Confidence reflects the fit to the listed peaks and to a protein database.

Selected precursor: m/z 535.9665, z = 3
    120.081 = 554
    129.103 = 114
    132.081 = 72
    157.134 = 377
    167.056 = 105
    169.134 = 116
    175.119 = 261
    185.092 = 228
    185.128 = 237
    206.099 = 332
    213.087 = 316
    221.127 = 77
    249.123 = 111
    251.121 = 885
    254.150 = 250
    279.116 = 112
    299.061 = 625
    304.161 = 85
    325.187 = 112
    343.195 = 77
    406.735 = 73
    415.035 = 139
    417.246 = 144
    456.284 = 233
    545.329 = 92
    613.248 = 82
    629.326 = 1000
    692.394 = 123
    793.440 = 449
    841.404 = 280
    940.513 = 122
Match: ALLSAIPVPDPDIER - near certain, 99%
Calculated monoisotopic mass: 1604.8774 Da
Mass error: +0.2 ppm
Peak assignments: {"157.134": "a2", "175.119": "y1", "185.128": "b2", "304.161": "y2", "417.246": "y3", "456.284": "b5", "629.326": "y5", "841.404": "y7"}

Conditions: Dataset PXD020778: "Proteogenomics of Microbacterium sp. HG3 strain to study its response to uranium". Derived from Microbacterium sp. Conditions of this sample: strain: HG3. Peptides were generated by digestion with trypsin. Spectrometer: Q Exactive HF.